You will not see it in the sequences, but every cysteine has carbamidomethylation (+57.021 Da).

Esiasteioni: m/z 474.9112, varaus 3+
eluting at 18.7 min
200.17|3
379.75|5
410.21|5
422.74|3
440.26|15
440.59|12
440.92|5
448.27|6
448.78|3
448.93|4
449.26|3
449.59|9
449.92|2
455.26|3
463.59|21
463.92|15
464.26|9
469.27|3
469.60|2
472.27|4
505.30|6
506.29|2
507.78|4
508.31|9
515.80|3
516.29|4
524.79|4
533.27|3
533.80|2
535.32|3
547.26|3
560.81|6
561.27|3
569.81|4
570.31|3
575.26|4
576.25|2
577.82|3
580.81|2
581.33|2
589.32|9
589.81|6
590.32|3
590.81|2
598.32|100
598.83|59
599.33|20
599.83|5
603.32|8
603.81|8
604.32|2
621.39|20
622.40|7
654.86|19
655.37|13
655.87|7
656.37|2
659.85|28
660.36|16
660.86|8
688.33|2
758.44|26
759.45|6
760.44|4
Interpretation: NLGENHHLRVSF (confidence 99%)
Modified residues: none | Molecular formula: C62H95N21O18 | Precursor mass error: -3.2 ppm | Backbone bonds with an ion: 5 of 11 | Precursor neutral mass: 1421.712 Da | Order taken from the database: G3-H6, R9-F12
Matched peaks:
598.32  y10^2
758.44  y6
621.39  y5
654.86  y11^2
508.31  y4
589.32  y10-H2O^2
603.32  y5-H2O
622.40  y5 isotope
759.45  y6 isotope
200.17  a2

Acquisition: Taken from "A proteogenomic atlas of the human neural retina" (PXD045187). Sample organism: Homo sapiens. Sample conditions: material: neural retina; clinical group: healthy (no visual impairment). Proteins were proteolysed with chymotrypsin. Source instrument: timsTOF Pro 2. Fragment m/z values are accurate only to about 0.5.